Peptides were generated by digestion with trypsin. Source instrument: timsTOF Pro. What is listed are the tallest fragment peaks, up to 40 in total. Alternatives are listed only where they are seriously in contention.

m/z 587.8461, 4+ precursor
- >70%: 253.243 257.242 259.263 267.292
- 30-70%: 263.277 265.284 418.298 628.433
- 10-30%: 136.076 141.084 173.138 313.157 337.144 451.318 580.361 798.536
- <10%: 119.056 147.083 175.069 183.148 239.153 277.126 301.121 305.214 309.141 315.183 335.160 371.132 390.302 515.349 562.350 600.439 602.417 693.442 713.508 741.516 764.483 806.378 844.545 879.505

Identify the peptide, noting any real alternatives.
(+304.21)-IPIIGVGGVSSGQDALEK(+304.21), probability 99%

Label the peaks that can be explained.
305.214 (cleaved tag); 390.302 (a1); 418.298 (b1); 451.318 (y1); 515.349 (b2); 562.350 (y2-H2O); 580.361 (y2); 600.439 (a3); 628.433 (b3); 693.442 (y3); 741.516 (b4); 764.483 (y4); 798.536 (b5); 879.505 (y5)

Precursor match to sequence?
The deviation from the calculated m/z of 587.8475 is -2.3 ppm.

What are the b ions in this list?
b1, b2, b3, b4 and b5.

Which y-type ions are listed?
y1, y2, y3, y4 and y5.

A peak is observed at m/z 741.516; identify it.
You are looking at b4 at m/z 741.516, which corresponds to the first 4 residues (IPII), charge 1+.